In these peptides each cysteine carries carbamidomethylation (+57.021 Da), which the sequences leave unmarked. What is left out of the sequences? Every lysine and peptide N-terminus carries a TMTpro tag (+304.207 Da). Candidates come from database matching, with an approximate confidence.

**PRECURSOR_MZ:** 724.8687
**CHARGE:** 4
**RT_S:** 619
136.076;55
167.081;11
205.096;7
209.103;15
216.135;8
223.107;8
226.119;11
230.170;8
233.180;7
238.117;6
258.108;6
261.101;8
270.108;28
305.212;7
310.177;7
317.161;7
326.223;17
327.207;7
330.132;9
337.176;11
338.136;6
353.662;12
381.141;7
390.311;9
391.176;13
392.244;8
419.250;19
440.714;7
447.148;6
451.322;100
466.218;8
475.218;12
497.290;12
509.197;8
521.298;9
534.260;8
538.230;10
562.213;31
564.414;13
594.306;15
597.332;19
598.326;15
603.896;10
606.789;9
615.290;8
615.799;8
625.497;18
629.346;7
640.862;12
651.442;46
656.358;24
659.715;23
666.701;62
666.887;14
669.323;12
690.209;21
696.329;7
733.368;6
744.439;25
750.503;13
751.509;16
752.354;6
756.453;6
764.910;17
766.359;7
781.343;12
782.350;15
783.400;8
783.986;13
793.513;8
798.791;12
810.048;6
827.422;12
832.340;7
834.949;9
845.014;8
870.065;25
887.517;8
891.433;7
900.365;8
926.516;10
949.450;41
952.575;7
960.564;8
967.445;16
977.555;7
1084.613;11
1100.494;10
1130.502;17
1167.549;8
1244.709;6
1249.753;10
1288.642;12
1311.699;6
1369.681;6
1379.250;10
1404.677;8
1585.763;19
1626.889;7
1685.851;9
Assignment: DGSCGVSYVVQEPGDYEVSIK (prob. 0.90)
Chemical formula: C114[13C]14H200N26[15N]4O43S
Calculated mass: 2895.4457 Da
Cleavages seen: 8 of 20
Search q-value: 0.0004
Neutral mass: 2895.446 Da
Peak labels:
* 451.322 = y1
* 136.076 = Y immonium
* 651.442 = y3
* 949.450 = b7-H2O
* 562.213 = internal-PGDYE
* 270.108 = internal-PGD
* 656.358 = y9++
* 1585.763 = b12
* 1130.502 = b8
* 326.223 = y3++
* 967.445 = b7
* 750.503 = y4
* 564.414 = y2
* 781.343 = b5
* 392.244 = a1
* 305.212 = whole tag
* 1311.699 = y9

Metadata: The sample under study is from Homo sapiens. Experimental condition: run type: fraction series; material: spinal cord tissue; extract: high-pH reversed-phase peptide fraction; fraction: 60. Digested with trypsin. Instrument: Orbitrap Astral, HCD.